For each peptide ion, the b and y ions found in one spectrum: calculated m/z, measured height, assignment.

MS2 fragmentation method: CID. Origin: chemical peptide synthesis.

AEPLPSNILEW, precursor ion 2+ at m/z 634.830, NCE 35
201.087 1 b(2); 205.097 16 y(1); 298.140 11 b(3); 334.140 9 y(2); 411.224 45 b(4); 447.224 12 y(3); 508.277 4 b(5); 560.308 13 y(4); 595.309 3 b(6); 674.351 3 y(5)
709.352 9 b(7); 761.383 5 y(6); 822.436 17 b(8); 858.436 100 y(7); 935.520 17 b(9); 1064.562 44 b(10); 1068.572 3 y(9)

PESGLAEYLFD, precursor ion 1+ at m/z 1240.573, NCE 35
484.240 8 b(5); 555.277 19 b(6); 557.261 2 y(4); 684.320 34 b(7); 686.303 2 y(5); 757.340 3 y(6); 847.383 62 b(8); 927.446 3 y(8); 960.467 99 b(9); 1014.478 8 y(9)
1107.536 100 b(10)

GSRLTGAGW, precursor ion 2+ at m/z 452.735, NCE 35
205.097 50 y(1); 262.119 68 y(2); 301.162 6 b(3); 322.180 2 b(7)²⁺; 333.156 7 y(3); 350.690 3 b(8)²⁺; 380.709 1 y(7)²⁺; 390.177 23 y(4); 414.246 14 b(4); 424.225 2 y(8)²⁺
491.225 10 y(5); 515.294 41 b(5); 572.315 13 b(6); 604.309 5 y(6); 643.352 100 b(7); 700.374 87 b(8); 760.410 2 y(7)

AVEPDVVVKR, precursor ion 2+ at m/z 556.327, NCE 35
171.113 12 b(2); 175.119 6 y(1); 300.155 13 b(3); 303.214 4 y(2); 358.227 1 y(6)²⁺; 397.208 2 b(4); 402.282 8 y(3); 406.753 99 y(7)²⁺; 469.271 2 b(9)²⁺; 471.274 33 y(8)²⁺
501.351 12 y(4); 512.235 8 b(5); 520.809 12 y(9)²⁺; 600.419 16 y(5); 611.304 4 b(6); 710.372 2 b(7); 715.446 6 y(6); 809.440 2 b(8); 812.499 100 y(7); 937.535 2 b(9)
941.541 19 y(8)

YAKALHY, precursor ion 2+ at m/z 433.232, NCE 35
182.081 38 y(1); 235.108 22 b(2); 252.134 2 y(4)²⁺; 316.182 47 y(5)²⁺; 319.140 27 y(2); 342.695 83 b(6)²⁺; 351.700 51 y(6)²⁺; 363.203 4 b(3); 503.261 59 y(4); 547.324 12 b(5)
631.356 100 y(5); 684.383 43 b(6); 702.393 9 y(6)